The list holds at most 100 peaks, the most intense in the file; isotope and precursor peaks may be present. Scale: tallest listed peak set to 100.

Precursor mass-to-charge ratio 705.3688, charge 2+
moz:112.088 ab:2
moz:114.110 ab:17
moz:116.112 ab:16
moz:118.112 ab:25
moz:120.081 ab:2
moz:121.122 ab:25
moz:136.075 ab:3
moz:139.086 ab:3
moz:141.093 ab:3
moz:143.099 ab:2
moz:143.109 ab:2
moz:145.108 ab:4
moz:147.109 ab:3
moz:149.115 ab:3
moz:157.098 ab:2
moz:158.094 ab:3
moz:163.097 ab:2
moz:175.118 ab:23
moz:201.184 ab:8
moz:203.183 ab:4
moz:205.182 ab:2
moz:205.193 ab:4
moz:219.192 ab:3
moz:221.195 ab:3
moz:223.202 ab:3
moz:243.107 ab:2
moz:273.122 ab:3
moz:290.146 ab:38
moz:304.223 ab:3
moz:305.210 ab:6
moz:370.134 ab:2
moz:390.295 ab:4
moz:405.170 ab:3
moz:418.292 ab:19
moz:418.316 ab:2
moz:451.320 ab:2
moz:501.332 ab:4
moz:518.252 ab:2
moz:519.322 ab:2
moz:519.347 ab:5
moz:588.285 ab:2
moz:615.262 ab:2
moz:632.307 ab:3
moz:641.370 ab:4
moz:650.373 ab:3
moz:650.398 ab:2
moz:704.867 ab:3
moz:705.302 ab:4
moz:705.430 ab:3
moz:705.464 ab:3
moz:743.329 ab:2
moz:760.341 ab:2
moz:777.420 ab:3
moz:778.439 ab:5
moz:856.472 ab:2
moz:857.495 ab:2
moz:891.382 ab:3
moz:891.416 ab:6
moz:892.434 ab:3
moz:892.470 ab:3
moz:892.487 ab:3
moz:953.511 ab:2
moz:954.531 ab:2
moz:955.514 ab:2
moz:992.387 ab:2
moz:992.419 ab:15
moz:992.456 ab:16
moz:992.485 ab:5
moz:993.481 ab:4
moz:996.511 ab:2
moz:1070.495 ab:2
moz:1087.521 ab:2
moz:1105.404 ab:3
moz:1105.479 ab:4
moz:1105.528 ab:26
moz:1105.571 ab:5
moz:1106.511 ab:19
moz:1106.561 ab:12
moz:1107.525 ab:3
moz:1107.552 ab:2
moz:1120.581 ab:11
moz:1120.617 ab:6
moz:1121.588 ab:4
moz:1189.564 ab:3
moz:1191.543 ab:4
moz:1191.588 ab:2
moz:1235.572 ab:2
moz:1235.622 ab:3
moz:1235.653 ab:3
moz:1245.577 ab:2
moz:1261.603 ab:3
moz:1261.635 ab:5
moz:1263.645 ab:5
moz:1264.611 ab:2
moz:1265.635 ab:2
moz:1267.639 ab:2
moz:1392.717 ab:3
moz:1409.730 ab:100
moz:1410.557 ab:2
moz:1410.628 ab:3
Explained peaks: -
Ranking: no peptide assigned
Observed mass: 1408.723 Da

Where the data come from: Organism: Felis catus. Recorded for this sample: time: 7 days post-infection. Proteins were proteolysed with trypsin. Instrument: TripleTOF 5600.